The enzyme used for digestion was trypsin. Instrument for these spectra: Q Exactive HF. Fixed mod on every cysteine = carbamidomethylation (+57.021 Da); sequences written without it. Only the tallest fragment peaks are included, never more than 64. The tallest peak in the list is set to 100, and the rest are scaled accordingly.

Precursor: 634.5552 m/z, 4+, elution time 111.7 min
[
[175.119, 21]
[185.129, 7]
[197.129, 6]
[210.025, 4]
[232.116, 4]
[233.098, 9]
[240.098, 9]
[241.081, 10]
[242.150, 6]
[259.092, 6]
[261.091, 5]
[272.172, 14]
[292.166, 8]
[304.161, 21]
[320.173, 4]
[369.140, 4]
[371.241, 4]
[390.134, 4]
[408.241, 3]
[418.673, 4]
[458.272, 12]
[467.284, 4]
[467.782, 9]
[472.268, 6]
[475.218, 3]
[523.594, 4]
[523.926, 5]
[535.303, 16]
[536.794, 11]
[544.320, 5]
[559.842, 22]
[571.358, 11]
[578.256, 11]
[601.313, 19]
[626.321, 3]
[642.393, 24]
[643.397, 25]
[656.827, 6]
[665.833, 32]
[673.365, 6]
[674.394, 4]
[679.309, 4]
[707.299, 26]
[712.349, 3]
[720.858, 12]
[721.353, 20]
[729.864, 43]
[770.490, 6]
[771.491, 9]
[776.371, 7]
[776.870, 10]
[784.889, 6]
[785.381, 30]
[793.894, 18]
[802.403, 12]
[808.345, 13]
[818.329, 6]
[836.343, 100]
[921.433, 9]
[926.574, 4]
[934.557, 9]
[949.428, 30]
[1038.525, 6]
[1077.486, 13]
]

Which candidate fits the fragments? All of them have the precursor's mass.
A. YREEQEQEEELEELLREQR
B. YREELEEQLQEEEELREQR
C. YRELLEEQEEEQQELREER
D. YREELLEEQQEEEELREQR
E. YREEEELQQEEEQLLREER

Candidate E. The b and y ions that match come to 6 for A, 8 for B, 3 for C, 3 for D and 17 for E.

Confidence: 99%
Peaks accounted for: 175.119 [y1]; 304.161 [y2]; 408.241 [y6^2]; 472.268 [y7^2]; 536.794 [y8^2]; 601.313 [y9^2]; 665.833 [y10^2]; 729.864 [y11^2]; 793.894 [y12^2]; 320.173 [b2]; 578.256 [b4]; 707.299 [b5]; 836.343 [b6]; 418.673 [b6^2]; 949.428 [b7]; 475.218 [b7^2]; 1077.486 [b8]; 656.827 [y10-18^2]; 720.858 [y11-18^2]; 721.353 [y11-17^2]; 784.889 [y12-18^2]; 785.381 [y12-17^2]; 818.329 [b6-18]; 679.309 [a5]; 808.345 [a6]; 921.433 [a7]; 241.081 [EE-18 internal]; 242.150 [LQ internal]; 259.092 [EE internal]